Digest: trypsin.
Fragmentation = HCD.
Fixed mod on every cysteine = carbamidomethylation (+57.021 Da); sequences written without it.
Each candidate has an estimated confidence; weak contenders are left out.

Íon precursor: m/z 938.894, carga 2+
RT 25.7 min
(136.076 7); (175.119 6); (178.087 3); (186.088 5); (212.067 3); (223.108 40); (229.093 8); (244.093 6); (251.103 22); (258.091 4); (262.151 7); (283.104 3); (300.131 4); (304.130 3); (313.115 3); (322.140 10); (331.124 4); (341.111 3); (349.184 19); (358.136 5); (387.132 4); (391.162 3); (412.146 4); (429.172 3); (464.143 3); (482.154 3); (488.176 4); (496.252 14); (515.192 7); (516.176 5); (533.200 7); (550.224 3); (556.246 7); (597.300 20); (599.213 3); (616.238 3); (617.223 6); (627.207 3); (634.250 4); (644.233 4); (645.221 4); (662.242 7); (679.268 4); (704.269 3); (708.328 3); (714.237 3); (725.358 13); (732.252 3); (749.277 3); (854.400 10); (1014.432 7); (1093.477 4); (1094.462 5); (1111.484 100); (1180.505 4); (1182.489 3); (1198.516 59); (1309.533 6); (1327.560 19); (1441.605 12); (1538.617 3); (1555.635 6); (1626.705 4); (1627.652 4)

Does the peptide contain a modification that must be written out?
None.

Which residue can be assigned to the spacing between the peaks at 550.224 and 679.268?
The difference is 129.044, which corresponds to glutamate (E), residue mass 129.043.

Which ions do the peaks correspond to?
* 175.119 = y1
* 262.151 = y2
* 349.184 = y3
* 496.252 = y4
* 597.300 = y5
* 725.358 = y6
* 854.400 = y7
* 1014.432 = y8
* 1111.484 = y9
* 556.246 = y9^2
* 1198.516 = y10
* 1327.560 = y11
* 1441.605 = y12
* 1555.635 = y13
* 251.103 = b2
* 322.140 = b3
* 550.224 = b5
* 679.268 = b6
* 708.328 = y6-NH3
* 1093.477 = y9-H2O
* 1094.462 = y9-NH3
* 1180.505 = y10-H2O
* 1538.617 = y13-NH3
* 304.130 = b3-H2O
* 533.200 = b5-NH3
* 662.242 = b6-NH3
* 749.277 = b7-NH3
* 223.108 = a2
* 186.088 = int AN
* 229.093 = int NN
* 244.093 = int NE
* 258.091 = int PC
* 300.131 = int ANN
* 313.115 = int NES-H2O
* 331.124 = int NES
* 358.136 = int NNE
* 387.132 = int PCE
* 429.172 = int ANNE
* 515.192 = int PCEQ
* 616.238 = int PCEQT
* 136.076 = imm. Y

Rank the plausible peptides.
SYANNESPCEQTFSSR
Estimated confidence: very strong, 99%

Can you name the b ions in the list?
b2, b3, b5 and b6.

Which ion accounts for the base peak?
m/z 1111.484: y9, the last 9 residues (PCEQTFSSR), charge 1+.

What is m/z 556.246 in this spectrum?
The signal at m/z 556.246 corresponds to y9^2, namely the last 9 residues (PCEQTFSSR), charge 2+.

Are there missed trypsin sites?
None present.